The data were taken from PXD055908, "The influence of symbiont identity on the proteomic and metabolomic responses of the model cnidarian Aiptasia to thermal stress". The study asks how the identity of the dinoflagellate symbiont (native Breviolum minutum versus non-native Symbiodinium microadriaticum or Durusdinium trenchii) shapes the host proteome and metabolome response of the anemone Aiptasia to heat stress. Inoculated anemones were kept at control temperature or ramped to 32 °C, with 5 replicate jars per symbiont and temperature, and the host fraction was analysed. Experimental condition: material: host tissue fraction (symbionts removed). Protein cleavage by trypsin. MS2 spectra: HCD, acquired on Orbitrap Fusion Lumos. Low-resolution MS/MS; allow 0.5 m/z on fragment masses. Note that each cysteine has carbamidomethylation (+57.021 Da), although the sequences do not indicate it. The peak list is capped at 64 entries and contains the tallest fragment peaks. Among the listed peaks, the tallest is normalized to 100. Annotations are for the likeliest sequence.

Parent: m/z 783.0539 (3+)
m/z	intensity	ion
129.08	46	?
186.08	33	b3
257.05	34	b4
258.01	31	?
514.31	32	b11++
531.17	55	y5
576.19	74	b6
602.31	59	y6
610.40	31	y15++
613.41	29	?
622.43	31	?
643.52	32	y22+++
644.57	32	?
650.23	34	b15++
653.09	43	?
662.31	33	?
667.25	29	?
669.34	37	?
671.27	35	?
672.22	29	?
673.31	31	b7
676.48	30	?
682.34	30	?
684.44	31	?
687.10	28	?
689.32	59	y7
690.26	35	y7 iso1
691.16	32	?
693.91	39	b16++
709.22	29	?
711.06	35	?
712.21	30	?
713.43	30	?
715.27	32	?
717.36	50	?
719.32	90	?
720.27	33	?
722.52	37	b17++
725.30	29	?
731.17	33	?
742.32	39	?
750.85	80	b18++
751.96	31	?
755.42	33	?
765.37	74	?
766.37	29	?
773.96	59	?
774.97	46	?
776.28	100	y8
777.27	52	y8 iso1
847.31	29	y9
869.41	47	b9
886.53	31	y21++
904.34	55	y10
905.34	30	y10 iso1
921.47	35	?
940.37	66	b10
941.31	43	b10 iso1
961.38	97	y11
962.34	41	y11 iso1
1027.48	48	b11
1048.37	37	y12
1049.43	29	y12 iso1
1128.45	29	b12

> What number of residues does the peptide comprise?
It has 27 residues.

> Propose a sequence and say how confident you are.
GGAAYRPPVASTGGGSGGASSAGAQQK
Match confidence: very strong, 99%
Other contenders: none in contention